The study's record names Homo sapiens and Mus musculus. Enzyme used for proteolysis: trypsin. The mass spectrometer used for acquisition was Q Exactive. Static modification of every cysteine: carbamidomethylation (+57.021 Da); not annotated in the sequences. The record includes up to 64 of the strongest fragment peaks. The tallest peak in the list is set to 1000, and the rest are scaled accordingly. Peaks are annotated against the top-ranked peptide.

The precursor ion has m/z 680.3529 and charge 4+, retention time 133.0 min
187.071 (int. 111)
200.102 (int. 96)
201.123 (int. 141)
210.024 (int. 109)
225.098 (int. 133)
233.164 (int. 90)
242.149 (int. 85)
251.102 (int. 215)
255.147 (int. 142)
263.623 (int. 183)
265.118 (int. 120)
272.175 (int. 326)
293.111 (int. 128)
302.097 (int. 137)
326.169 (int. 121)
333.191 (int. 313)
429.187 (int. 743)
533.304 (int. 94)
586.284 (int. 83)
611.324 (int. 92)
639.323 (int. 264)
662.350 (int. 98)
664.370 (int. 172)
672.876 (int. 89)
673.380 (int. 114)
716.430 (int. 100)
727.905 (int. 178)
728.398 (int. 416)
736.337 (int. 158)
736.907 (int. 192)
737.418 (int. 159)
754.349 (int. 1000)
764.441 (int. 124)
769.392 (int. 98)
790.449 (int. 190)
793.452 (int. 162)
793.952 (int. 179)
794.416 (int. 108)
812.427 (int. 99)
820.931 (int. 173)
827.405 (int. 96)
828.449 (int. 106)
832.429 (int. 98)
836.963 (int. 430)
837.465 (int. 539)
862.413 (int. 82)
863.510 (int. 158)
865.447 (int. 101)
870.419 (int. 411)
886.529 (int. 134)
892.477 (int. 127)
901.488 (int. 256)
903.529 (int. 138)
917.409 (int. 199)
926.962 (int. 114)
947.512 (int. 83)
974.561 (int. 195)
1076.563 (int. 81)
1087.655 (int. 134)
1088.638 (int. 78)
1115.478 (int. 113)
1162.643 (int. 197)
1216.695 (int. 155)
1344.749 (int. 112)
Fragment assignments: 333.191 [y2+], 533.304 [y4+], 662.350 [y5+], 790.449 [y6+], 903.529 [y7+], 974.561 [y8+], 1087.655 [y9+], 1216.695 [y10+], 1344.749 [y11+], 672.876 [y11++], 736.907 [y12++], 793.452 [y13++], 836.963 [y14++], 901.488 [y15++], 225.098 [b2+], 429.187 [b4+], 263.623 [b5++], 639.323 [b6+], 754.349 [b7+], 917.409 [b8+], 664.370 [y11-NH3++], 727.905 [y12-H2O++], 728.398 [y12-NH3++], 828.449 [y14-NH3++], 892.477 [y15-H2O++], 736.337 [b7-H2O+], 1115.478 [b10-H2O+], 611.324 [a6+], 201.123 [int(SL)], 242.149 [int(LQ)], 265.118 [int(YE-CO)], 293.111 [int(YE)], 326.169 [int(PLD)], 673.380 [y11++ isotope], 793.952 [y13++ isotope], 837.465 [y14++ isotope]
Interpretation: HSFGPLDYESLQQELALKETVWK
P(correct): 99%
Error: +4.6 ppm | Intensity explained: 67% | Backbone bonds with an ion: 18 of 22 | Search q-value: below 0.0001 | Species: Homo sapiens | Stretches of unproven order: H1-S2, F3-G4, T20-V21, W22-K23